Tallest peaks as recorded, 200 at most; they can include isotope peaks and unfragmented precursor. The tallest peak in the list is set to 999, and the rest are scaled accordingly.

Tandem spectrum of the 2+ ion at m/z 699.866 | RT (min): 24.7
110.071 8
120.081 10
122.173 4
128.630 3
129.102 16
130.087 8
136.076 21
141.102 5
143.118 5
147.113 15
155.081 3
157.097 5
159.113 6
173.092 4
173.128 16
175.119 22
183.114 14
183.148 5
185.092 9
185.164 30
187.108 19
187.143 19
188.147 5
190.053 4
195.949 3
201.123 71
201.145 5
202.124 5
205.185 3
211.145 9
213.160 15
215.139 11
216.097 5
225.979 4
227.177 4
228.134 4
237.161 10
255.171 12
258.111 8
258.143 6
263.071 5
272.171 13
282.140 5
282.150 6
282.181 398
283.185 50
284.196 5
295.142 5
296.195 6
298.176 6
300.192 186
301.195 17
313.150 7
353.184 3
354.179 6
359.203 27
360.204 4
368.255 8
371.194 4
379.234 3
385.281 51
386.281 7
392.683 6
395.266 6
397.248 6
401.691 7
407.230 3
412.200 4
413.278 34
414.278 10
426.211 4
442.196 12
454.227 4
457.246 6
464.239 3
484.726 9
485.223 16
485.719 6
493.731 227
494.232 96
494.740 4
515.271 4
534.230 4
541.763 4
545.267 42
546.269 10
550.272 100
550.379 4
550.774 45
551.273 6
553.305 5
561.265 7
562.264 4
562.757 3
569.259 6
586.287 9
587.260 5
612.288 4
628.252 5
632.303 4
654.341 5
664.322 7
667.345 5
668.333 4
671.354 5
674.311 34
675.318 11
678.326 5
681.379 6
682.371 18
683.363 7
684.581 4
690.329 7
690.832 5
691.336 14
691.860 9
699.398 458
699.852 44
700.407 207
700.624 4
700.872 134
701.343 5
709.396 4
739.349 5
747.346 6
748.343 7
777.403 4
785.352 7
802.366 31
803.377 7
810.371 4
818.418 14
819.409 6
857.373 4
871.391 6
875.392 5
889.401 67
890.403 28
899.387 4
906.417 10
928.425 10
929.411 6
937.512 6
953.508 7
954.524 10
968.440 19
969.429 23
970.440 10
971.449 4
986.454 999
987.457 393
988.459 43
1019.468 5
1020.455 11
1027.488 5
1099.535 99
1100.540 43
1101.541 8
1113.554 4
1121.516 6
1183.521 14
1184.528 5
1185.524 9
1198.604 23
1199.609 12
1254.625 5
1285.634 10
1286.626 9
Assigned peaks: 157.097 -> int. PS-CO, 159.113 -> int. SV-CO, 173.128 -> a2, 175.119 -> y1, 183.114 -> b2-H2O, 183.148 -> int. LP-CO, 185.092 -> int. PS, 185.164 -> int. VL-CO, 187.108 -> int. SV, 201.123 -> b2, 202.124 -> b2+i, 211.145 -> int. LP, 213.160 -> int. VL, 216.097 -> int. SQ, 258.111 -> int. QE, 272.171 -> y2, 282.181 -> b3-H2O, 283.185 -> b3-H2O+i, 295.142 -> int. PSQ-H2O, 298.176 -> int. LPS, 300.192 -> b3, 301.195 -> b3+i, 313.150 -> int. PSQ, 359.203 -> y3, 360.204 -> y3+i, 385.281 -> a4, 386.281 -> a4+i, 392.683 -> y7-H2O^2, 395.266 -> b4-H2O, 401.691 -> y7^2, 413.278 -> b4, 414.278 -> b4+i, 442.196 -> int. PSQE, 484.726 -> y9-H2O^2, 493.731 -> y9^2, 494.232 -> y9^2+i, 541.763 -> y10-NH3^2, 545.267 -> y5, 546.269 -> y5+i, 550.272 -> y10^2, 550.774 -> y10^2+i, 551.273 -> y10^2+2i, 674.311 -> y6, 675.318 -> y6+i, 802.366 -> y7, 803.377 -> y7+i, 871.391 -> y8-H2O, 889.401 -> y8, 890.403 -> y8+i, 968.440 -> y9-H2O, 969.429 -> y9-NH3, 970.440 -> y9-NH3+i, 971.449 -> y9-NH3+2i, 986.454 -> y9, 987.457 -> y9+i, 988.459 -> y9+2i, 1099.535 -> y10, 1100.540 -> y10+i, 1101.541 -> y10+2i, 1198.604 -> y11, 1199.609 -> y11+i, 1285.634 -> y12, 1286.626 -> y12+i
Shortlist:
* LSVLPSQEGESPR | very strong, 99%
Modified residues: none | Calculated mass: 1397.7151 Da | Share of listed intensity explained: 70% | Bond coverage: 11 of 12 | Order not shown by the fragments: G9-E10

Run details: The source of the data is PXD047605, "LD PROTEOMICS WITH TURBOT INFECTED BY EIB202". The sample was sourced from Scophthalmus maximus. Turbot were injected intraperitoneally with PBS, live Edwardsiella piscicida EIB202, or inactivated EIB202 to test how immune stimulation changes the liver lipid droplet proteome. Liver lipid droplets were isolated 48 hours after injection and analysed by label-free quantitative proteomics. Sample details: material: liver lipid droplets; time: 48 hours post-injection; treatment: PBS injection (control). Protease used: trypsin. Data were collected with HCD fragmentation on Q Exactive HF.